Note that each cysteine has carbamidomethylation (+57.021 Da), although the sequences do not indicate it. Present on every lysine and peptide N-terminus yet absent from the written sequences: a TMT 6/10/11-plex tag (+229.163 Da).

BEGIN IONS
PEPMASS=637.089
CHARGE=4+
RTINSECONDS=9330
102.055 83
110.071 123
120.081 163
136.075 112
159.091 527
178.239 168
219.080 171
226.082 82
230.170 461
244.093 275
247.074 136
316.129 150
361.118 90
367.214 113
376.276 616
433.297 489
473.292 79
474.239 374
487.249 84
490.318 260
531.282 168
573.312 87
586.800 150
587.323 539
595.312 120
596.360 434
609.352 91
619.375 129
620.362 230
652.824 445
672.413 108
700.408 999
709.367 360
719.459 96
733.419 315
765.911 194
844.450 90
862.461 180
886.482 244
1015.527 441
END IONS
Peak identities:
| m/z | ion |
|---|---|
| 376.276 | y1+ +K |
| 433.297 | y2+ +G |
| 596.360 | y3+ +Y |
| 733.419 | y4+ +H |
| 367.214 | y4++ |
| 862.461 | y5+ +E |
| 531.282 | y7++ +AQ |
| 595.312 | y8++ +Q |
| 652.824 | y9++ +N[Deamidated] |
| 709.367 | y10++ +L |
| 765.911 | y11++ +L |
| 474.239 | b2+ +ED |
| 587.323 | b3+ +L |
| 700.408 | b4+ +I |
| 886.482 | b5+ +W |
| 1015.527 | b6+ +E |
| 844.450 | y5-H2O+ |
| 487.249 | y6-NH3++ |
| 586.800 | y8-NH3++ |
| 672.413 | a4+ |
| 244.093 | internal N[Deamidated]Q |
| 316.129 | internal WE |
| 102.055 | imm E |
| 110.071 | imm H |
| 136.075 | imm Y |
| 159.091 | imm W |
| 230.170 | intact tag |
Possible identities:
  EDLIWELLN[Deamidated]QAQEHYGK [98%]
Chemical formula: C110[13C]8H179N25[15N]2O35
Theoretical neutral mass: 2544.3266 Da
Intensity explained: 82%
Protein match: Serotransferrin (TF, A0ABI7XZV6)
Taxon: Felis catus
Measured neutral mass: 2544.327 Da
Residues whose order the peaks leave open: E1-D2, A11-Q12

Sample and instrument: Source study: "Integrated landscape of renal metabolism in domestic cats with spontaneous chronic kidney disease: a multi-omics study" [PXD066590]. Source species: Felis catus. Sample details: material: kidney medulla. The proteins underwent trypsin digestion. Measurements were performed with Orbitrap Fusion Lumos as the instrument.